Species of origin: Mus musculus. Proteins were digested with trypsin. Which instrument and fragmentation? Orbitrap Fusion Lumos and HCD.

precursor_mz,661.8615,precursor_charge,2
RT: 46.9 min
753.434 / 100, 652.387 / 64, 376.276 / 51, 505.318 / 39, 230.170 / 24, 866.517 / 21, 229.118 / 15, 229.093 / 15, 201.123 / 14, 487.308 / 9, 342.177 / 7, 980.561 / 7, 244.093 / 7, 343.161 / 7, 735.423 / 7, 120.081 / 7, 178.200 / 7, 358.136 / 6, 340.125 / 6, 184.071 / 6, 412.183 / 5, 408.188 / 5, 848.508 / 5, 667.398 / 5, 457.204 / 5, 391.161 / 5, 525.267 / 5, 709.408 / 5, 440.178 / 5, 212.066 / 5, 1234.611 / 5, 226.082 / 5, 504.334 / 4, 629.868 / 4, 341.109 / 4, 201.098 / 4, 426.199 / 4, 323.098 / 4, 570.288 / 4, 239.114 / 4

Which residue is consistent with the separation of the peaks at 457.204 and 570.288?
The residue mass of leucine or isoleucine (L/I) is 113.084, which matches the gap of 113.084.

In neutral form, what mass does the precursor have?
Subtract 1.00728 from the m/z and multiply the result by 2: 1321.708 Da.

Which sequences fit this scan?
- VENNLTFEK(+229.16) (0.99)

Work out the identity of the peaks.
120.081: immonium F, 201.098: int NN-CO, 201.123: a2, 226.082: int EN-H2O, 229.093: int NN, 229.118: b2, 230.170: cleaved tag, 244.093: int EN, 340.125: int ENN-H2O, 342.177: int NNL, 343.161: b3, 358.136: int ENN, 376.276: y1, 440.178: b4-NH3, 457.204: b4, 487.308: y2-H2O, 505.318: y2, 570.288: b5, 652.387: y3, 735.423: y4-H2O, 753.434: y4, 848.508: y5-H2O, 866.517: y5, 980.561: y6